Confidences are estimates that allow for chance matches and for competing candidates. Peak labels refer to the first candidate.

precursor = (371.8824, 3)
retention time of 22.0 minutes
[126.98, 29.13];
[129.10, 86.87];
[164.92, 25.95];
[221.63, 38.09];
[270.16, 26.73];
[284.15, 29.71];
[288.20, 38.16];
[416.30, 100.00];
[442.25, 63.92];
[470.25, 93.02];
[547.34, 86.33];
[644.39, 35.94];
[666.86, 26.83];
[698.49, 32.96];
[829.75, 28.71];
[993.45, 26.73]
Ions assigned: 288.20 = y(2) | 416.30 = y(3) | 547.34 = y(4) | 644.39 = y(5) | 470.25 = b(5) | 284.15 = b(6) 2+ | 442.25 = a(5)
Sequence: GQRGAPMKIR
Probability: 90%
Alternative assignments: none found
Calculated monoisotopic mass: 1112.6237 Da
Share of listed intensity explained: 58%
Bonds covered: 4 of 9
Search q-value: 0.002
Observed mass: 1112.625 Da
Order not shown by the fragments: G1-A5, I9-R10

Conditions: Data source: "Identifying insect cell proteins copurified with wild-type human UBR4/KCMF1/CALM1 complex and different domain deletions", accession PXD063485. The biological material was derived from Trichoplusia ni. Sample details: strain: High Five cells; material: purified recombinant human UBR4/KCMF1/CALM1 complex with copurified insect proteins; extract: HisTrap affinity and size-exclusion purification. For digestion, Asp-N was used. Recorded with HCD fragmentation (instrument: Orbitrap Exploris 480).